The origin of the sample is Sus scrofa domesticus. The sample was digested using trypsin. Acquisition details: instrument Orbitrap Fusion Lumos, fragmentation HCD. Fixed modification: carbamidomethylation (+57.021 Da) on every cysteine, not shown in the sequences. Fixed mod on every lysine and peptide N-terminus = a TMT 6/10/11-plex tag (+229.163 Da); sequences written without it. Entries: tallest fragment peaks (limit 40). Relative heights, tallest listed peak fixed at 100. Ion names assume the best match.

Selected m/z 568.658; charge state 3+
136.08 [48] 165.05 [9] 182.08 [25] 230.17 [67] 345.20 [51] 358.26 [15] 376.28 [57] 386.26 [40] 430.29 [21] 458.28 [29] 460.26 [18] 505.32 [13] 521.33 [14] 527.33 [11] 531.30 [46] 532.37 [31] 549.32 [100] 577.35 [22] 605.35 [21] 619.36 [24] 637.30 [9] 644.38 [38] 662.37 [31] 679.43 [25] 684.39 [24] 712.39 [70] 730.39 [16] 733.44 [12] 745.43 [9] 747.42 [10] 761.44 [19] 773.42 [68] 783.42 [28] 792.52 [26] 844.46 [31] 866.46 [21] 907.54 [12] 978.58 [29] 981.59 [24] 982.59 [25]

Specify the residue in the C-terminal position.
K, that is, lysine.

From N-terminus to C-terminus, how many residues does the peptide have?
It has 11 residues.

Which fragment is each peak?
{"tag ion": 230.17, "y1-H2O": 358.26, "y1": 376.28, "b2": 460.26, "y2": 505.32, "b3": 531.30, "y3": 619.36, "b4": 644.38, "y4-NH3": 730.39, "a5": 745.43, "y4": 747.42, "b5": 773.42, "b6": 844.46}

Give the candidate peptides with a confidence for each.
  TEALEALQNEK | 99%

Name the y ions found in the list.
y1, y2, y3 and y4.

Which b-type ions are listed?
b2, b3, b4, b5 and b6.

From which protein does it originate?
Golgin subfamily A member 5 (GOLGA5, A0A8D0N3I4), residues 318 to 328; the same sequence is also encoded elsewhere (other genes: 13).

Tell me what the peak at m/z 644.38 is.
The annotation at m/z 644.38 is b4, which stands for the first 4 residues (TEAL), charge 1+.